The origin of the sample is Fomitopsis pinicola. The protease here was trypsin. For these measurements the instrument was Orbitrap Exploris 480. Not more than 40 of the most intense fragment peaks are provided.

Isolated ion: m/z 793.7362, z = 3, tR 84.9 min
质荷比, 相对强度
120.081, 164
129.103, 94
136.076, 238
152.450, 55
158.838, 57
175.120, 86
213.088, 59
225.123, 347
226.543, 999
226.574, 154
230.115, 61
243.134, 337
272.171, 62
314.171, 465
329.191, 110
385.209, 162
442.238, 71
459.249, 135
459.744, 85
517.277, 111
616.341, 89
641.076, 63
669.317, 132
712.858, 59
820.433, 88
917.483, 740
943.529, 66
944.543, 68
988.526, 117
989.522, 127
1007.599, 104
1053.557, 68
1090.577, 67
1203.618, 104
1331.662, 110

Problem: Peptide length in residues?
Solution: Peptide length = 24 residues.

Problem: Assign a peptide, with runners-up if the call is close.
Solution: [+42.0106]-SLAAGSSAVYVQNTAPGFVSTPGR
How sure: near certain

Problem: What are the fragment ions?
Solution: 917.483 = y9; 314.171 = b3; 225.123 = b2-H2O; 243.134 = b2; 136.076 = Y immonium; 120.081 = F immonium; 385.209 = b4; 459.249 = y9++; 669.317 = b8-H2O; 989.522 = y10 iso1; 988.526 = y10; 517.277 = y5; 1331.662 = y13; 329.191 = y3; 1203.618 = y12; 616.341 = y6; 820.433 = y8; 175.120 = y1; 442.238 = b5